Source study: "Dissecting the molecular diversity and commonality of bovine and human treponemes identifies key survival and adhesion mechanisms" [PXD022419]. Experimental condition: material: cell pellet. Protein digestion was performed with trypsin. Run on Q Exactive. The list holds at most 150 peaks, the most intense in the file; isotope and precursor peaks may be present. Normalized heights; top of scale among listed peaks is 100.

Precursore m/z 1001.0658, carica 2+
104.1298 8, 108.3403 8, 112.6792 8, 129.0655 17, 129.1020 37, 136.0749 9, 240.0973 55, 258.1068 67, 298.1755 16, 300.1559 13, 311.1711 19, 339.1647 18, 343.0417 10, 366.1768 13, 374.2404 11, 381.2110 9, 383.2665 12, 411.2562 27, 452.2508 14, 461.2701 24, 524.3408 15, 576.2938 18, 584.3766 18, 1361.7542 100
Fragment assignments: 1361.7542 is y12+, 258.1068 is b2+, 240.0973 is b2-H2O+, 129.1020 is y1-H2O+, 461.2701 is y4+, 576.2938 is y5+, 339.1647 is b3-H2O+, 298.1755 is int LPS, 524.3408 is int PSILI, 452.2508 is b4-H2O+, 383.2665 is int VLGL, 136.0749 is imm. Y
Hits:
1. EQVLGLPSILIYVDGEKK	60%
Precursor neutral mass: 2000.117 Da